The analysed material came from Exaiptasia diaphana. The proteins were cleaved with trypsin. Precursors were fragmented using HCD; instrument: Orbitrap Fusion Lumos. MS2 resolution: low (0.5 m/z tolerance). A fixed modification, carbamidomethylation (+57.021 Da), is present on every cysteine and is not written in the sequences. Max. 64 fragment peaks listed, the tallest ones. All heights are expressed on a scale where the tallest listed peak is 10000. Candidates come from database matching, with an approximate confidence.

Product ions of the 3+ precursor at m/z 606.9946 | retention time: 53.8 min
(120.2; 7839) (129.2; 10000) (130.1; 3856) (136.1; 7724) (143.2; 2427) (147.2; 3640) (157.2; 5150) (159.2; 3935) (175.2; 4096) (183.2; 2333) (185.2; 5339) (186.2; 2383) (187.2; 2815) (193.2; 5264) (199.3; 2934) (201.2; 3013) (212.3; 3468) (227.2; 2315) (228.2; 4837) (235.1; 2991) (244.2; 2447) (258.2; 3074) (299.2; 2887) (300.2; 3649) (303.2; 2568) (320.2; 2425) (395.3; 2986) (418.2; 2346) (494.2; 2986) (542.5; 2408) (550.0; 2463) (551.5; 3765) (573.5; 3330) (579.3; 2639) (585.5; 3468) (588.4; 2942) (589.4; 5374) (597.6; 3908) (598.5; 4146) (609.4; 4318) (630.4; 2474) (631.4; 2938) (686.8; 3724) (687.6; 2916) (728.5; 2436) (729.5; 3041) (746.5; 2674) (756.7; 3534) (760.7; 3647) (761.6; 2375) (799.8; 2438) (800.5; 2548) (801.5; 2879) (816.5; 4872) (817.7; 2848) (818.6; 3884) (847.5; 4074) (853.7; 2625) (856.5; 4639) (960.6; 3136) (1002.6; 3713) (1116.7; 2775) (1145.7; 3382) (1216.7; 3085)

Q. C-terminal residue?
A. Arginine [R].

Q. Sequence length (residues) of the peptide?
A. 17 residues in total.

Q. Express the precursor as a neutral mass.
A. Applying (m/z − 1.00728) × 3 yields 1817.962 Da.

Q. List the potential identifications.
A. LADFGVAGQLTDTLNKR (confidence 99%)

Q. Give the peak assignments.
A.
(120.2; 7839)[imm F] (129.2; 10000)[n/a] (130.1; 3856)[n/a] (136.1; 7724)[n/a] (143.2; 2427)[n/a] (147.2; 3640)[n/a] (157.2; 5150)[a2 or y1-H2O] (159.2; 3935)[n/a] (175.2; 4096)[y1] (183.2; 2333)[n/a] (185.2; 5339)[b2] (186.2; 2383)[n/a] (187.2; 2815)[n/a] (193.2; 5264)[n/a] (199.3; 2934)[n/a] (201.2; 3013)[n/a] (212.3; 3468)[n/a] (227.2; 2315)[n/a] (228.2; 4837)[n/a] (235.1; 2991)[n/a] (244.2; 2447)[n/a] (258.2; 3074)[n/a] (299.2; 2887)[n/a] (300.2; 3649)[b3] (303.2; 2568)[y2] (320.2; 2425)[n/a] (395.3; 2986)[n/a] (418.2; 2346)[n/a] (494.2; 2986)[n/a] (542.5; 2408)[n/a] (550.0; 2463)[n/a] (551.5; 3765)[n/a] (573.5; 3330)[y10(2+)] (579.3; 2639)[n/a] (585.5; 3468)[n/a] (588.4; 2942)[n/a] (589.4; 5374)[n/a] (597.6; 3908)[n/a] (598.5; 4146)[n/a] (609.4; 4318)[n/a] (630.4; 2474)[n/a] (631.4; 2938)[y5] (686.8; 3724)[y13(2+)] (687.6; 2916)[n/a] (728.5; 2436)[y6-H2O] (729.5; 3041)[n/a] (746.5; 2674)[y6] (756.7; 3534)[n/a] (760.7; 3647)[y14(2+)] (761.6; 2375)[n/a] (799.8; 2438)[n/a] (800.5; 2548)[n/a] (801.5; 2879)[n/a] (816.5; 4872)[n/a] (817.7; 2848)[n/a] (818.6; 3884)[n/a] (847.5; 4074)[y7] (853.7; 2625)[y16(2+)] (856.5; 4639)[n/a] (960.6; 3136)[y8] (1002.6; 3713)[n/a] (1116.7; 2775)[n/a] (1145.7; 3382)[y10] (1216.7; 3085)[y11]

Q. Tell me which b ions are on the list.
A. b2 and b3.

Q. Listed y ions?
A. y1, y2, y5, y6, y7, y8, y10, y11, y13, y14 and y16.

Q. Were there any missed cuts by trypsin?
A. Yes, 1: after K16.